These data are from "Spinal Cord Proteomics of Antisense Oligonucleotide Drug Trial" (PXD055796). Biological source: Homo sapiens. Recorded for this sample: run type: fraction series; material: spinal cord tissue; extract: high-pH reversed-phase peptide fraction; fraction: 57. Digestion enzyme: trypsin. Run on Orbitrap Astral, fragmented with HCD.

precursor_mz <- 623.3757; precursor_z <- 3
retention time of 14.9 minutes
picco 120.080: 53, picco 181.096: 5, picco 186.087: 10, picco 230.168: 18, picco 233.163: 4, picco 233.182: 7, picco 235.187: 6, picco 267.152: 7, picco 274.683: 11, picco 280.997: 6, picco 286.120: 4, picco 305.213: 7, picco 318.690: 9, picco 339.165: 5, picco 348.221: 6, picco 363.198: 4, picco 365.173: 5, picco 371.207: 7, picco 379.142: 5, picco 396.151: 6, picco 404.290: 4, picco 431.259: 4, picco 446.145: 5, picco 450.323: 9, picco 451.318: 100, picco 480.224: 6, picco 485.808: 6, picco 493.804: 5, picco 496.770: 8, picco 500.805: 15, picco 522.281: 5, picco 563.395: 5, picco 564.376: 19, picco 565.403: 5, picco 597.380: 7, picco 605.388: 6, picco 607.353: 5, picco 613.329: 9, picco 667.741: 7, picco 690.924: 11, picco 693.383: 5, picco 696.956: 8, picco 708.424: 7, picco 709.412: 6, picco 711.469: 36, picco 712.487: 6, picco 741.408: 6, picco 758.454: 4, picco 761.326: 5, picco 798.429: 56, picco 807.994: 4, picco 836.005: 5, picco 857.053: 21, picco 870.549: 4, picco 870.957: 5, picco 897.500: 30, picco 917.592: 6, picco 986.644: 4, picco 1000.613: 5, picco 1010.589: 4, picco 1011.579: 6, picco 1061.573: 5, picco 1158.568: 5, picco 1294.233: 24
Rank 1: (+304.21)-VSYSGVLFFLK(+304.21)
Estimated confidence: very strong
Other candidates: none
Modified residues: a TMTpro tag on the N-terminus and a TMTpro tag on K11
Molecular formula: C79[13C]14H144N14[15N]4O21
Monoisotopic mass: 1867.1105 Da
Error: -2.8 ppm
Matched intensity: 42%
Source protein: Laminin subunit alpha-5 (LAMA5, O15230)
Residues: 2973-2983
Species: Homo sapiens
Precursor neutral mass: 1867.105 Da
Peptide ends: one end was not made by the enzyme
Order taken from the database: V1-S4, F9-L10
Assigned peaks:
  120.080 imm. F
  305.213 intact tag
  451.318 y1
  711.469 y3
  741.408 b4
  798.429 b5
  897.500 b6
  1010.589 b7